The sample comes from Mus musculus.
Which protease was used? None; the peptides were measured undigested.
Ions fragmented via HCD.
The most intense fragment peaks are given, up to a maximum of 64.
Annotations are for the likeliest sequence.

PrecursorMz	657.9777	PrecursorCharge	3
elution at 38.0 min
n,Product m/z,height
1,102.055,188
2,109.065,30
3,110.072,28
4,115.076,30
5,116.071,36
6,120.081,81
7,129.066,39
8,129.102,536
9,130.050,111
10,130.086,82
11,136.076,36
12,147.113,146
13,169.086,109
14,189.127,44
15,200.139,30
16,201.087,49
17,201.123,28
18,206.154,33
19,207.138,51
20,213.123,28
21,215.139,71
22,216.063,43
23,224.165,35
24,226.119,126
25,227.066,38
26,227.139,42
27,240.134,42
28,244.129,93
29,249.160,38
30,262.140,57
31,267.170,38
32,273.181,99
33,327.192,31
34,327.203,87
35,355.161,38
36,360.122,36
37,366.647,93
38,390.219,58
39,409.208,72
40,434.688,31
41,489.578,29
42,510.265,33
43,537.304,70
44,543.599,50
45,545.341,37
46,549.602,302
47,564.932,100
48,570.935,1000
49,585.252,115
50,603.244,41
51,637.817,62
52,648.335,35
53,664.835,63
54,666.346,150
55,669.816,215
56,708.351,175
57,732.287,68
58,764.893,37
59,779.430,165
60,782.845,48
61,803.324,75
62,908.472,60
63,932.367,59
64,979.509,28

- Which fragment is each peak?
  147.11 y1 | 262.14 y2 | 409.21 y3 | 537.30 y4 | 666.35 y5 | 779.43 y6 | 390.22 y6^2 | 908.47 y7 | 979.51 y8 | 669.82 y11^2 | 129.10 y1-18 | 130.09 y1-17 | 244.13 y2-18 | 648.34 y5-18 | 637.82 y11-64^2 | 360.12 int(PDM(ox)) | 102.06 immonium E | 120.08 immonium F

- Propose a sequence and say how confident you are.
  1) ATMSDKPDM(ox)AEIEKFDK	0.95